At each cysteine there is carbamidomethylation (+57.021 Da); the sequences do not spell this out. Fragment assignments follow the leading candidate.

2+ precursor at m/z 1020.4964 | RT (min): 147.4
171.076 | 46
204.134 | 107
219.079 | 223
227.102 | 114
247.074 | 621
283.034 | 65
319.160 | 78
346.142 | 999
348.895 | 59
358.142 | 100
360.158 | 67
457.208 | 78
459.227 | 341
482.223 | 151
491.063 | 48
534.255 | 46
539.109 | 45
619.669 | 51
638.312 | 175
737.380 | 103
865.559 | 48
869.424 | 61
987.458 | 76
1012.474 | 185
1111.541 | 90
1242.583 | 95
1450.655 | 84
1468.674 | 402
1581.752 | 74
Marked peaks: 204.134: y2, 319.160: y3, 482.223: y4, 638.312: y6, 737.380: y7, 1012.474: y10, 1111.541: y11, 1242.583: y12, 1468.674: y14, 1581.752: y15, 247.074: b2, 346.142: b3, 459.227: b4, 1450.655: y14-H2O, 219.079: a2, 227.102: internal-PE, 358.142: internal-PEM, 360.158: internal-EMV, 457.208: internal-PEMV
Ranking:
- DMVILPEMVGSMVGVYN(deam)GK [0.98]
Modifications: deamidation on N17 | Theoretical neutral mass: 2038.9778 Da | Precursor error: +0.2 ppm | Intensity explained: 88% | Backbone bonds with an ion: 12 of 18 | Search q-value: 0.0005

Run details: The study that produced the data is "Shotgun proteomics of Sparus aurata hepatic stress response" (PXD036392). The analysed material came from Sparus aurata. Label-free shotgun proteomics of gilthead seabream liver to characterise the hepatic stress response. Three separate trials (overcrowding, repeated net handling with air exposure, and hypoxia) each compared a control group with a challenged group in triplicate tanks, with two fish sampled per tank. Peptides were generated by digestion with trypsin. Spectrometer: Q Exactive.